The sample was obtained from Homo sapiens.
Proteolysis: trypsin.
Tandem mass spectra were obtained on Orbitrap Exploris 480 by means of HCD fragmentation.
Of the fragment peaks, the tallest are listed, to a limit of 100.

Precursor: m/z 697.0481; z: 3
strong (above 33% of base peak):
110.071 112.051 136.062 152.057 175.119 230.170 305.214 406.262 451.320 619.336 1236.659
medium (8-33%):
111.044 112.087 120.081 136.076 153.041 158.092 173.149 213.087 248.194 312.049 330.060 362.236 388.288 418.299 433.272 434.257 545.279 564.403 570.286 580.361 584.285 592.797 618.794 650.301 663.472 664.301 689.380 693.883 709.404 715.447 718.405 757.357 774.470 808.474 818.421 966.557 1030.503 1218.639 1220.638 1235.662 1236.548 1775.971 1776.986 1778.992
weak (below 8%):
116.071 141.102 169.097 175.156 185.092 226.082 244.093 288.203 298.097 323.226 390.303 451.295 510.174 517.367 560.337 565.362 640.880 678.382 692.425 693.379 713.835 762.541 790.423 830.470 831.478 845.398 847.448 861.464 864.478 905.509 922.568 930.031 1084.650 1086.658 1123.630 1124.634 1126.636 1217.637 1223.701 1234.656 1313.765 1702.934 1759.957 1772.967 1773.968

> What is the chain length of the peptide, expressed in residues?
13 residues.

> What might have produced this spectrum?
(+304.21)-TPGEEPDHC(+57.02)VVIK(+304.21) (near certain)

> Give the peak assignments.
m/z 110.071: imm. H
m/z 305.214: whole tag
m/z 406.262: b1
m/z 451.320: y1
m/z 510.174: int. PDHC(+57.02)
m/z 560.337: b3
m/z 564.403: y2
m/z 584.285: b8²⁺
m/z 663.472: y3
m/z 664.301: b9²⁺
m/z 689.380: b4
m/z 713.835: b10²⁺
m/z 762.541: y4
m/z 790.423: a5
m/z 818.421: b5
m/z 922.568: y5
m/z 1030.503: b7

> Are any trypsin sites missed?
None.

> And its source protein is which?
Inositol-3-phosphate synthase 1 (ISYNA1, Q9NPH2), residues 372 to 384.

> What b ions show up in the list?
b1, b3, b4, b5, b7, b8, b9 and b10.

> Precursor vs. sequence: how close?
Theoretical m/z = 697.0463, thus error = +2.6 ppm.